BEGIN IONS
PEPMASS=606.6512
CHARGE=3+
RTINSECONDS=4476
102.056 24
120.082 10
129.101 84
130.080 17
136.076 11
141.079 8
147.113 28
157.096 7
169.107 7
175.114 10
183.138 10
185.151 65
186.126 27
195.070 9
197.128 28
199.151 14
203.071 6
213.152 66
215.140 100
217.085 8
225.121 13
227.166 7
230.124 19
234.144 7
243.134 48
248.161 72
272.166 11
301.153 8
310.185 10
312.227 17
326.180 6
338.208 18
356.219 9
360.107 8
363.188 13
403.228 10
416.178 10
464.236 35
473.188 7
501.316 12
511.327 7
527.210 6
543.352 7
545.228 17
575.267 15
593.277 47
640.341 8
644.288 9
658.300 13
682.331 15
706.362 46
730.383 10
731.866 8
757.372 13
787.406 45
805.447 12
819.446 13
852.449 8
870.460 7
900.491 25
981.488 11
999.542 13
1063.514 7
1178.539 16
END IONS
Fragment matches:
y1 +K	147.113
y2 +T	248.161
y3 +D	363.188
y4 +T	464.236
y5 +E	593.277
y6 +L	706.362
y7 +L	819.446
y9 +DE	1063.514
y10 +D	1178.539
y12^2+ +GK	682.331
y13^2+ +V	731.866
b2 +EL	243.134
b3 +L	356.219
b8	870.460
y1-H2O	129.101
y5-H2O	575.267
b2-H2O	225.121
b3-H2O	338.208
b8-H2O	852.449
b9-H2O	981.488
a1	102.056
a2	215.140
internal VG	157.096
internal GK	186.126
internal GKD	301.153
internal GKDD	416.178
internal DDEL	473.188
Candidate peptides: {"ELLVGKDDELLETDTK": "very strong, 99%"}
Modifications: none | Monoisotopic mass: 1816.9306 Da | Bonds covered: 13 of 15

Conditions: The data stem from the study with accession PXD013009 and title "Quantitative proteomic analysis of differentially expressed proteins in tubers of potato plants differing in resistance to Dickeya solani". The sample is from Solanum tuberosum. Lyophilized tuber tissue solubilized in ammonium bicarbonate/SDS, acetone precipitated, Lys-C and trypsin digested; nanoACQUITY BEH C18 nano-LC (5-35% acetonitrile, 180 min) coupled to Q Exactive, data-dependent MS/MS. Protease: trypsin. These spectra were measured on Q Exactive.